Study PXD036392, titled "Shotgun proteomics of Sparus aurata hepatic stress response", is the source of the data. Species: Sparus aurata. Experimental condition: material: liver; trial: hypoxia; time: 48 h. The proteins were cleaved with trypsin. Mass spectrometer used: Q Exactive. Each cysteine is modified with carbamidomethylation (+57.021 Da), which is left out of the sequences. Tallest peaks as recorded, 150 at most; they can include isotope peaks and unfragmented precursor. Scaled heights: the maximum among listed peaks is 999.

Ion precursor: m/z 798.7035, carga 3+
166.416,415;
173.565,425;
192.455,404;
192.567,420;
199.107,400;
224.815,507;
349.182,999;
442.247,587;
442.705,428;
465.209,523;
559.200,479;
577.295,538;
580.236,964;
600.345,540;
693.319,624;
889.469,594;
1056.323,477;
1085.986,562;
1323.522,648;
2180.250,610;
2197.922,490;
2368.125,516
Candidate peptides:
1) [+27.9949]-LGEHDIYRNEGTEQFIDSSR, 40%
Observed mass: 2393.089 Da
Fragment matches: 349.182 -> y3+, 577.295 -> y5+, 199.107 -> b2+, 465.209 -> b4+, 580.236 -> b5+, 693.319 -> b6+